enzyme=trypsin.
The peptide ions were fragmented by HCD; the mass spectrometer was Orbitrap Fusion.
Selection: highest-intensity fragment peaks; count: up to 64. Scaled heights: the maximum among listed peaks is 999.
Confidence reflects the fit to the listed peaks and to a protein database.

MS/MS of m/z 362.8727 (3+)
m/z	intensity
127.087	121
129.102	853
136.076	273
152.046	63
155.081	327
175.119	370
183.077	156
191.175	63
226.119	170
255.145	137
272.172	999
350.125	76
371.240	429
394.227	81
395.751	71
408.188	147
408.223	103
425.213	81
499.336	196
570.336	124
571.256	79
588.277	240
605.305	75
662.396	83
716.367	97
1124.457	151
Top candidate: [Gln->pyro-Glu]-QANKYKVPR
Assignment confidence: confident
Other contenders: none close
Elemental formula: C49H79N15O13 | Intensity explained: 68% | Cleavages seen: 7 of 8 | Neutral mass: 1085.596 Da
Annotation:
127.087	121	?
129.102	853	?
136.076	273	imm(Y)
152.046	63	?
155.081	327	a2
175.119	370	y1
183.077	156	b2
191.175	63	?
226.119	170	?
255.145	137	y2-NH3
272.172	999	y2
350.125	76	?
371.240	429	y3
394.227	81	?
395.751	71	y6 2+
408.188	147	b4-NH3
408.223	103	b7 2+
425.213	81	b4
499.336	196	y4
570.336	124	?
571.256	79	b5-NH3
588.277	240	b5
605.305	75	?
662.396	83	y5
716.367	97	b6
1124.457	151	?